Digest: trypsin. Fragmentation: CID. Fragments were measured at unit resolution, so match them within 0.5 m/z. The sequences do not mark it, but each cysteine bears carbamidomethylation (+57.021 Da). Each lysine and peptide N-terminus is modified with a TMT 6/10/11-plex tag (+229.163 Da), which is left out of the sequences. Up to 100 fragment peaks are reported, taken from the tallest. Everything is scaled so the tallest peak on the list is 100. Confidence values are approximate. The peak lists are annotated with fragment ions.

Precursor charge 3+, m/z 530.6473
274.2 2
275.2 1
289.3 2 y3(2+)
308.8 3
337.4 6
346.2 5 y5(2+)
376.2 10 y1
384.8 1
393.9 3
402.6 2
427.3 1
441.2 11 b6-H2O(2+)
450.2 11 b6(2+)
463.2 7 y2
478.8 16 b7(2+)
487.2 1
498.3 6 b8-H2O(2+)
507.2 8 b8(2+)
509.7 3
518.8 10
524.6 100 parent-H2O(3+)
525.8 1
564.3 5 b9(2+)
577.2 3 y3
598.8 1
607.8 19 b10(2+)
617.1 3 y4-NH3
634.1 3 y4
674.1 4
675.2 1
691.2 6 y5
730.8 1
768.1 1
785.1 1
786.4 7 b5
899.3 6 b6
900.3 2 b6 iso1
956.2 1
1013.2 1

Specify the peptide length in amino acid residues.
It contains 11 residues.

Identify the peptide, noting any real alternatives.
LLQDSLGGNSK
Confidence: 99%

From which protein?
Kinesin-like protein KIF3A (Kif3a, P28741), residues 305 to 315.

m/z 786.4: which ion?
m/z 786.4 is b5: the first 5 residues (LLQDS), charge 1+.